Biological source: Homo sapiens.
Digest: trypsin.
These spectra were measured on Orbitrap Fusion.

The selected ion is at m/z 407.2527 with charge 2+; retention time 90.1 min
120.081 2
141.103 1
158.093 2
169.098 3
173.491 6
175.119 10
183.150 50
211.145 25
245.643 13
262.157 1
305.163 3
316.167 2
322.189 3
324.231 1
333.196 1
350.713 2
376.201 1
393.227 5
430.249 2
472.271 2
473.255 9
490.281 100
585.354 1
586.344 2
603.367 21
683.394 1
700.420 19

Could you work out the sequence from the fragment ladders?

The neutral mass of the precursor (m/z 407.2527, 2+) is 812.491 Da.

y ladder, read from the C-terminal end, beginning with water plus a proton (19.018):
y1 175.119: +156.101 = R
y2 322.189: +147.070 = F
y3 393.227: +71.038 = A
y4 490.281: +97.054 = P
y5 603.367: +113.086 = L/I
y6 700.420: +97.053 = P
The whole peptide (MH+) lies 113.08 above the last y ion, matching L/I

b series from the N-terminal end, starting value H+ (1.007):
b2 211.145: +210.138 = possibly L/I + P
b3 324.231: +113.086 = L/I

Matched to LPLPAFR, 812.491 Da calc. The mass differences alone cannot distinguish L from I.

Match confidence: 99%
Fragment annotation: 120.081 (imm(F)) | 141.103 (internal PA-CO) | 158.093 (y1-NH3) | 169.098 (internal PA) | 175.119 (y1) | 183.150 (a2) | 211.145 (b2) | 245.643 (y4^2) | 305.163 (y2-NH3) | 316.167 (internal PAF) | 322.189 (y2) | 324.231 (b3) | 350.713 (y6^2) | 376.201 (y3-NH3) | 393.227 (y3) | 472.271 (y4-H2O) | 473.255 (y4-NH3) | 490.281 (y4) | 586.344 (y5-NH3) | 603.367 (y5) | 683.394 (y6-NH3) | 700.420 (y6)